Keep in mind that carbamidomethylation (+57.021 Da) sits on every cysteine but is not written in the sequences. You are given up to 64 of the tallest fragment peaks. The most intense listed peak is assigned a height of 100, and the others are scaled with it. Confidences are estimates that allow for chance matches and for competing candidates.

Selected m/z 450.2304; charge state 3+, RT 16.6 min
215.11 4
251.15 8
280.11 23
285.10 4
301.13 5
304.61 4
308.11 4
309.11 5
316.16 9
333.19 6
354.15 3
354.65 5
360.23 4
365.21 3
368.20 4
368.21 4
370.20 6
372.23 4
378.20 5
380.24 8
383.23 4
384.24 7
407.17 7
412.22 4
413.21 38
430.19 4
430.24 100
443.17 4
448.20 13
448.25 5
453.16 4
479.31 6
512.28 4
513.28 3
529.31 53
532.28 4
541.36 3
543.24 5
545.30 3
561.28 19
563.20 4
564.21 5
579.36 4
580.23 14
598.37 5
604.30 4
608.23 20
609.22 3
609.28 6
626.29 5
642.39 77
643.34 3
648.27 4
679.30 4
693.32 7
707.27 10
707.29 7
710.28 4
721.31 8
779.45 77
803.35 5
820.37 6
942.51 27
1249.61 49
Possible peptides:
  VCFYHLVPTGR: very high, 99%
PTMs: only the fixed ones; Molecular formula: C62H93N17O15S; Error: -4.7 ppm; Intensity explained: 69%; Backbone bonds with an ion: 8 of 10; Taxon: Akkermansia muciniphila; Residues whose order the peaks leave open: T9-R11
What each peak is: 215.11 is y2-17 | 251.15 is int HL | 316.16 is y3-17 | 333.19 is y3 | 354.15 is b5^2 | 407.17 is b3 | 413.21 is y4-17 | 430.24 is y4 | 448.20 is int FYH | 512.28 is y5-17 | 513.28 is int YHLV | 529.31 is y5 | 545.30 is y9^2 | 561.28 is int FYHL | 608.23 is int CFYH | 642.39 is y6 | 679.30 is a5 | 707.29 is b5 | 779.45 is y7 | 942.51 is y8 | 1249.61 is y10

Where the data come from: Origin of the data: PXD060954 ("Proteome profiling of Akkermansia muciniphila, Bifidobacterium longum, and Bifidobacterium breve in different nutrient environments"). Species sampled: Akkermansia muciniphila ATCC BAA-835. The study asks how glycans shape growth and protein expression of Akkermansia muciniphila, Bifidobacterium breve and Bifidobacterium longum in monoculture and pairwise co-culture. Cultures were grown anaerobically for 24 h in BHI base medium alone or with glucose + N-acetylglucosamine, mucin or arabinoxylan, with three biological replicates each, and analysed by label-free proteomics. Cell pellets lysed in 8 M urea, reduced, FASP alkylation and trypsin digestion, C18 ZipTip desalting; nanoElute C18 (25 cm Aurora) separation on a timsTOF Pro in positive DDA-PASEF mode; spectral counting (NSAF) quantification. Peptides were produced with trypsin as the protease. Instrument used: timsTOF Pro.